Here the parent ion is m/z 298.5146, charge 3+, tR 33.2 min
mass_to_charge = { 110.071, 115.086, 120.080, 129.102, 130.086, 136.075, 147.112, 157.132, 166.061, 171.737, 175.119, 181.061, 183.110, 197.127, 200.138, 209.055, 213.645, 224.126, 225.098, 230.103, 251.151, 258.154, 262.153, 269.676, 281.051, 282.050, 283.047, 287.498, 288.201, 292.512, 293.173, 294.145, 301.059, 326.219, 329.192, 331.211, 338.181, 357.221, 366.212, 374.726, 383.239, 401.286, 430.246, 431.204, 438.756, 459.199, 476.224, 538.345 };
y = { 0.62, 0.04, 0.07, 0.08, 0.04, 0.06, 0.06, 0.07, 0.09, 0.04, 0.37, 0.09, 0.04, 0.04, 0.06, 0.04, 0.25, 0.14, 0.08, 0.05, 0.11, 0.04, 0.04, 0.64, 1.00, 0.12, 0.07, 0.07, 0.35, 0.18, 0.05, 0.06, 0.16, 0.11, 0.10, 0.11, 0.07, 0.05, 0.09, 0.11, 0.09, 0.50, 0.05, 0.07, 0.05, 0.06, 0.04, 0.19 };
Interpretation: QNIHLIR
How sure: highly likely
Also possible: none
PTMs: none
Molecular formula: C39H68N14O10
Calculated monoisotopic mass: 892.5243 Da
Explained intensity: 50%
Backbone bonds with an ion: 6 of 6
Labelled peaks: 175.12 (y1); 288.20 (y2); 401.29 (y3); 538.35 (y4); 269.68 (y4++); 326.22 (y5++); 383.24 (y6++); 374.73 (y6-NH3++); 225.10 (b2-H2O); 338.18 (b3-H2O); 476.22 (b4-NH3); 292.51 (p-H2O+++); 251.15 (int. IH); 110.07 (immonium H)

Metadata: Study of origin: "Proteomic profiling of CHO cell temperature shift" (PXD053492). Species of origin: Cricetulus griseus. Conditions of this sample: strain: CHO-K1 (monoclonal antibody producing); material: cells; medium: SFM-II; treatment: 37 °C (no shift). The digestion used trypsin. Instrument = Orbitrap Eclipse; fragmentation = HCD.